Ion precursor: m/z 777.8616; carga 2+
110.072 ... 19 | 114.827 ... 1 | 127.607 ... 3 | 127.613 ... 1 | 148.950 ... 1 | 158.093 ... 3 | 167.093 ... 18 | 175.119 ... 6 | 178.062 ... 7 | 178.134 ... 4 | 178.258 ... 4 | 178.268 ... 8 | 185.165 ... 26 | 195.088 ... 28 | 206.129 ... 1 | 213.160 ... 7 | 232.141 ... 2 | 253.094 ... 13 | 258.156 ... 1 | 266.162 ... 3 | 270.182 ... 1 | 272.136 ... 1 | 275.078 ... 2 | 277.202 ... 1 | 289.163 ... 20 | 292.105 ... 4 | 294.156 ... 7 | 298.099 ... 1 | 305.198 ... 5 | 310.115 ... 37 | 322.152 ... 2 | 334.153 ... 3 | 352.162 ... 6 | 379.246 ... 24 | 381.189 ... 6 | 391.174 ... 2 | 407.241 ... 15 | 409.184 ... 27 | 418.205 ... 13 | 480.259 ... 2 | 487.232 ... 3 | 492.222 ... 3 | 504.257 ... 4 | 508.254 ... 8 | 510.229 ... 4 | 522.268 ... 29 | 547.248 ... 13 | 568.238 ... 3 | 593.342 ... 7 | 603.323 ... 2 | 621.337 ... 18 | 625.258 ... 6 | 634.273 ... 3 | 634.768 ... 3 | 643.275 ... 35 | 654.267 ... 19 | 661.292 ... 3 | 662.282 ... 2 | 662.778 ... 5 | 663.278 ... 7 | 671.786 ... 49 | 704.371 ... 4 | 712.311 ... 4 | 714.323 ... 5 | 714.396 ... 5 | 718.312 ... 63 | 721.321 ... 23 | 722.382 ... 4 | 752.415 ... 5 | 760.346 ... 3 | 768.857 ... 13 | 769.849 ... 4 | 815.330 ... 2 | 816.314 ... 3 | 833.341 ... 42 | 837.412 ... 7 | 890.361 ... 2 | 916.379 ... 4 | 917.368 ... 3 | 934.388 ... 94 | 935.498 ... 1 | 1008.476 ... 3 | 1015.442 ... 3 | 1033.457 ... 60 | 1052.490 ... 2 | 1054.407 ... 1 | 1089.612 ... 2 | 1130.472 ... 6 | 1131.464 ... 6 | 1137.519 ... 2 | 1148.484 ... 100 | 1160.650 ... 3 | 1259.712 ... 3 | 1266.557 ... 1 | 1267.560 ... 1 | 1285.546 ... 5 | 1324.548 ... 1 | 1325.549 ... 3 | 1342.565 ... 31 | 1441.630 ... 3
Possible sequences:
* IVGHDVTN[Deamidated]GNEEGGR: 0.99
Modifications: deamidation on N8; Monoisotopic mass: 1553.7070 Da; Precursor error: +1.1 ppm; Explained intensity: 87%; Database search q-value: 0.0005; Protein: Fructose ABC transporter, substrate-binding protein (frcB, Q2KD00); Protein's organism: Rhizobium etli; Order not fixed by the main ion series: none
Annotated peaks:
110.072	immonium H
158.093	y1-NH3
167.093	internal GH-CO
175.119	y1
185.165	a2
195.088	internal GH
213.160	b2
232.141	y2
253.094	internal HD
270.182	b3
272.136	y3-NH3
289.163	y3
294.156	internal VGH
310.115	internal GHD
352.162	internal HDV
379.246	a4
407.241	b4
409.184	internal VGHD
418.205	y4
504.257	b5-H2O
522.268	b5
547.248	y5
593.342	a6
603.323	b6-H2O
621.337	b6
634.273	y12-H2O^2
634.768	y12-NH3^2
643.275	y12^2
661.292	y6
662.778	y13-H2O^2
663.278	y13-NH3^2
671.786	y13^2
704.371	b7-H2O
712.311	y14-H2O^2
718.312	y7
721.321	y14^2
722.382	b7
768.857	p-H2O^2
815.330	y8-H2O
816.314	y8-NH3
833.341	y8
837.412	b8
916.379	y9-H2O
917.368	y9-NH3
934.388	y9
1008.476	b10
1015.442	y10-H2O
1033.457	y10
1130.472	y11-H2O
1131.464	y11-NH3
1137.519	b11
1148.484	y11
1266.557	b12
1267.560	b12 13C
1285.546	y12
1324.548	y13-H2O
1325.549	y13-NH3
1342.565	y13
1441.630	y14

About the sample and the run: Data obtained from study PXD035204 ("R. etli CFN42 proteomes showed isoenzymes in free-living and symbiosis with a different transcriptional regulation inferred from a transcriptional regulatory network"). The sample under study is from Rhizobium etli CFN 42. Protease: trypsin. Fragmentation: HCD; instrument: LTQ.